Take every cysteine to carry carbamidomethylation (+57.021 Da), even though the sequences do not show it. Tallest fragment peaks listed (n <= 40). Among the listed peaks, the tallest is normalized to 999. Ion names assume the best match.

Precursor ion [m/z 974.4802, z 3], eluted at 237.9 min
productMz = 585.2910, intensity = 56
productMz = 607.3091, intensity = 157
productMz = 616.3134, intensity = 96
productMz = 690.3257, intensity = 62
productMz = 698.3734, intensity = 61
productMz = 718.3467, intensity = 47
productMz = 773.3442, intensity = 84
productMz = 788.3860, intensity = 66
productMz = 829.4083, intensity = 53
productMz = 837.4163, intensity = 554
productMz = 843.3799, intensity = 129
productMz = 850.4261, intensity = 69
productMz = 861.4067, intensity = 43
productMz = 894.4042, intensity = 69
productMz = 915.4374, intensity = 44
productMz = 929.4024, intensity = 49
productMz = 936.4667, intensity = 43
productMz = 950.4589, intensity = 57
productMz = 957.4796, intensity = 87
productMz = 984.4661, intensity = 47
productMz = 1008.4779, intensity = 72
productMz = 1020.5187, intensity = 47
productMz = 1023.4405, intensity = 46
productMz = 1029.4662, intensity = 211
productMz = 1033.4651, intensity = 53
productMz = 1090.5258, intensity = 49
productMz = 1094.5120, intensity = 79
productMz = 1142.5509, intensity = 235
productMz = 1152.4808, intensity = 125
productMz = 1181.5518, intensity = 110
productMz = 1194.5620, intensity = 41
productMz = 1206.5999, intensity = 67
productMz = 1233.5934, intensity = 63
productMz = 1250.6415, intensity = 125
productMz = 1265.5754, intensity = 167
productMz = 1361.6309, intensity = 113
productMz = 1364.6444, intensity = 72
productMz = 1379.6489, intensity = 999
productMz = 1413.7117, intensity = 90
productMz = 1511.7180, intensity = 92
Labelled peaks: {"607.3091": "y5", "950.4589": "y8", "1094.5120": "y10", "1181.5518": "y11", "1379.6489": "y13", "690.3257": "y13++", "843.3799": "b8", "1029.4662": "b9", "1142.5509": "b10", "718.3467": "y6-NH3", "1265.5754": "y12-NH3", "1361.6309": "y13-H2O", "698.3734": "int. PGMWIL"}
Suggested sequence: VQVACPGMWILSTVPTSGSSQQPYAEK (probable)
Formula: C128H201N33O41S2 | Calculated monoisotopic mass: 2920.4099 Da | Error: +3.0 ppm | Intensity explained: 51% | Source protein: subtilisin (BN1205_045170, V4YYL6) | Position in protein: 460-486 | Precursor neutral mass: 2920.419 Da | Residues whose order the peaks leave open: V1-M8, L11-V14, P15-T16, G18-S19, S20-Q22, P23-K27
Another precursor seems to contribute: SISQYLHAGPPVYFVLEEGHDYTSSK (3+, m/z 975.48): y5 585.2910, b9 957.4796, y9 1023.4405, y10 1152.4808, b13 1413.7117

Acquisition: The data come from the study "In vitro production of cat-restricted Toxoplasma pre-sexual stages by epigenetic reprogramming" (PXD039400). Species listed for the study: Homo sapiens and Toxoplasma gondii RH. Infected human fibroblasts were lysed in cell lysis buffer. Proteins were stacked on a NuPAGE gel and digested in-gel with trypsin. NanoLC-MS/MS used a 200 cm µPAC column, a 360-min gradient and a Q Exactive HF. Sample conditions: strain: RH AP2XII-1 mAID / AP2XI-2 mAID; material: infected human foreskin fibroblast cells; genotype: AP2XII-1 and AP2XI-2 conditional double knockdown (auxin-inducible degron); treatment: indole-3-acetic acid (AP2 depletion); time: 48 h; medium: DMEM with 10% fetal bovine serum. The enzyme used for digestion was trypsin. Instrument used: Q Exactive HF.